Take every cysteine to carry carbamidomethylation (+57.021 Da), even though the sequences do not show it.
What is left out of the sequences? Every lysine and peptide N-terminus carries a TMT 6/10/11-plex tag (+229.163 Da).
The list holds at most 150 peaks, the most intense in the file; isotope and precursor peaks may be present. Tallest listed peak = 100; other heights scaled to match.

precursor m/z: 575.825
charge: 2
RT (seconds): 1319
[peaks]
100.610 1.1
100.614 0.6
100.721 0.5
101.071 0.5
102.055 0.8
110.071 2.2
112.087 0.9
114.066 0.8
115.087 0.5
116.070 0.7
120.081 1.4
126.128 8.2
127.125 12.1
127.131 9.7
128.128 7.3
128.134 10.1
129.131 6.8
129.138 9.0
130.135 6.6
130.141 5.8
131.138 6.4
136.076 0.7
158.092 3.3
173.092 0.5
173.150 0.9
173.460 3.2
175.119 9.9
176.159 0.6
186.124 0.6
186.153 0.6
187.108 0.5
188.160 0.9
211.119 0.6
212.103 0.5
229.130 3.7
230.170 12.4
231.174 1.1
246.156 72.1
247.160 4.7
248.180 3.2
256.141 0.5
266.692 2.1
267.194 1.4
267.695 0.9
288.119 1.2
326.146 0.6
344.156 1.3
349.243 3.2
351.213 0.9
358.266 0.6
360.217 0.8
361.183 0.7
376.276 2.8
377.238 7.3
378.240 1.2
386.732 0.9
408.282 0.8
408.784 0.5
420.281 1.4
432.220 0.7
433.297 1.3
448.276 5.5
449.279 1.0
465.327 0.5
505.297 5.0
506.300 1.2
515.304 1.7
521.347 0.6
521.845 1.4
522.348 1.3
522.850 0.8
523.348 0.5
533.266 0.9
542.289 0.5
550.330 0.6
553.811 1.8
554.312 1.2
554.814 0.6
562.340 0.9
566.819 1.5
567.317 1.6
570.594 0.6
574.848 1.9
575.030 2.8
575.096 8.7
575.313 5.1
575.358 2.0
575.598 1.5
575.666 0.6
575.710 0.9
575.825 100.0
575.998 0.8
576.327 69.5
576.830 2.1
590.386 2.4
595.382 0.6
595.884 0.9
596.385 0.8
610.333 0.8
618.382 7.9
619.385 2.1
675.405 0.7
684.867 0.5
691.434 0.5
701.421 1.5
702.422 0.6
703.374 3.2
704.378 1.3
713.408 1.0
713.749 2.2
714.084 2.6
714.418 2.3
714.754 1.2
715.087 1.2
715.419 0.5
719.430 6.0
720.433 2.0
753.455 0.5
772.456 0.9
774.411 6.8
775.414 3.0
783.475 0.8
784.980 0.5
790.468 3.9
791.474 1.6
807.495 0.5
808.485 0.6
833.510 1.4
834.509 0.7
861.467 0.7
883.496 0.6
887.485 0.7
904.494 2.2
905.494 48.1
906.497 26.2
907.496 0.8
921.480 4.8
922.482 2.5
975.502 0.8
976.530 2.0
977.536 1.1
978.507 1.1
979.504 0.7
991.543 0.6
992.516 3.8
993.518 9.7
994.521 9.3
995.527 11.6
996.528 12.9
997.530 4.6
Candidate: FAGLTADAR
Estimated probability: 99%
Modifications: only the fixed ones | Monoisotopic mass: 1149.6345 Da | Explained intensity: 77% | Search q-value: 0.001 | Neutral mass: 1149.635 Da | Residues whose order the peaks leave open: none
Annotated peaks:
575.825 precursor++
246.156 y2
576.327 precursor++ isotope
905.494 b7
906.497 b7 isotope
230.170 tag ion
127.125 reporter ion
128.134 reporter ion
175.119 y1
127.131 reporter ion
129.138 reporter ion
126.128 reporter ion
618.382 b4
128.128 reporter ion
377.238 b1
774.411 y8
129.131 reporter ion
130.135 reporter ion
131.138 reporter ion
719.430 b5
130.141 reporter ion
448.276 b2
505.297 b3
247.160 y2 isotope
790.468 b6
229.130 y2-NH3
158.092 y1-NH3
703.374 y7
349.243 a1
775.414 y8 isotope
590.386 a4
576.830 precursor++ 2nd isotope
619.385 b4 isotope
720.433 b5 isotope
976.530 b8
791.474 b6 isotope
567.317 precursor-NH3++
566.819 precursor-H2O++
701.421 b5-H2O
120.081 imm(F)
420.281 a2
344.156 y3-NH3
704.378 y7 isotope
378.240 b1 isotope
506.300 b3 isotope
288.119 internal TAD
231.174 tag ion isotope
977.536 b8 isotope
449.279 b2 isotope
533.266 y5
112.087 imm(R-NH3)
772.456 b6-H2O
907.496 b7 2nd isotope
887.485 b7-H2O
432.220 y4
361.183 y3
702.422 b5-H2O isotope
691.434 a5
173.092 internal TA

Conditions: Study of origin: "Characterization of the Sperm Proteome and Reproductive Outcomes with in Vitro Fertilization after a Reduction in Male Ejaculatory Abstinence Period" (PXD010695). Sample organism: Homo sapiens. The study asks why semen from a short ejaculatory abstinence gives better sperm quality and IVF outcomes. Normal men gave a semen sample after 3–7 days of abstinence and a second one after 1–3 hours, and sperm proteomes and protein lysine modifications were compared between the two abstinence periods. Recorded for this sample: material: sperm from semen; clinical group: normal. The proteins had been digested by trypsin. Spectra were acquired by HCD fragmentation; the instrument was Orbitrap Fusion.